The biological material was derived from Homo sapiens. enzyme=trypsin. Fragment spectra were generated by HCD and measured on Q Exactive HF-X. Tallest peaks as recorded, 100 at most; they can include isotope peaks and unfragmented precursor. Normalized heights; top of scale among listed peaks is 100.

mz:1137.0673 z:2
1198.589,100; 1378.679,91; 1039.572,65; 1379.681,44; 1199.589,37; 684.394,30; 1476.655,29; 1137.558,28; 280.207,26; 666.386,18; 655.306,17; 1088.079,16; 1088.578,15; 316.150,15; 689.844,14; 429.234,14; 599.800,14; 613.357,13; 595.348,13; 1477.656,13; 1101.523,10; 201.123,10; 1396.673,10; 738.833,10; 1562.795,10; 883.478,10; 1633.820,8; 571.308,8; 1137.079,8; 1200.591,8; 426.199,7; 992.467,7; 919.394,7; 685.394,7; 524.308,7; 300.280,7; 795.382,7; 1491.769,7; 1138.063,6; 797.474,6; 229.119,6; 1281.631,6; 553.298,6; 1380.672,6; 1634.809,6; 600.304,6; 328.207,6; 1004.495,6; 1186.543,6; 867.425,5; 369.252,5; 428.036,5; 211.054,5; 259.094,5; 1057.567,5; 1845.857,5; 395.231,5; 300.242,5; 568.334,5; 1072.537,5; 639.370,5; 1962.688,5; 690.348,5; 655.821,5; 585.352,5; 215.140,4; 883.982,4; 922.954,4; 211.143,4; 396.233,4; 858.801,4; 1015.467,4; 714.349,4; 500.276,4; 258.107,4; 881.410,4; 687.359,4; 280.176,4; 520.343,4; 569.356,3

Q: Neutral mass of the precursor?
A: A neutral mass of 2272.120 Da follows from (m/z − 1.00728) × 2.

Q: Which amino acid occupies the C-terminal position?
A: Arginine, R.

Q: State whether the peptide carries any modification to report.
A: Yes, this peptide has phosphorylation on T10 and a heavy SILAC label on R20.

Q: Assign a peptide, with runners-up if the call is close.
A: {"SLDLLAALPT(+79.97)PPHNQTEDVR(+6.02)": 0.99}

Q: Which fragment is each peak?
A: 280.207 y2, 395.231 y3, 867.425 y7, 1004.495 y8, 1101.523 y9, 1198.589 y10, 599.800 y10^2, 1476.655 y12, 738.833 y12^2, 795.382 y13^2, 922.954 y16^2, 201.123 b2, 316.150 b3, 429.234 b4, 613.357 b6, 684.394 b7, 797.474 b8, 1281.631 y11-H3PO4, 1378.679 y12-H3PO4, 689.844 y12-H3PO4^2, 1491.769 y13-H3PO4, 1562.795 y14-H3PO4, 1633.820 y15-H3PO4, 524.308 b5-H2O, 595.348 b6-H2O, 666.386 b7-H2O, 1088.079 precursor-H3PO4^2, 211.143 internal LP, 229.119 internal LD, 600.304 y10^2 iso1, 685.394 b7 iso1, 690.348 y12-H3PO4^2 iso1, 1088.578 precursor-H3PO4^2 iso1, 1199.589 y10 iso1, 1200.591 y10 iso2, 1379.681 y12-H3PO4 iso1, 1380.672 y12-H3PO4 iso2, 1477.656 y12 iso1, 1634.809 y15-H3PO4 iso1

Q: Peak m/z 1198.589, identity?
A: The ion y10 accounts for m/z 1198.589: the last 10 residues (PPHNQTEDVR), charge 1+.

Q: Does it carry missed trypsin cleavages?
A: None were missed.

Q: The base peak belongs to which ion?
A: Peak m/z 1198.589 -> y10: the last 10 residues (PPHNQTEDVR), charge 1+.

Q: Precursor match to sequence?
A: Using the theoretical m/z of 1137.0671, one obtains an error of +0.2 ppm.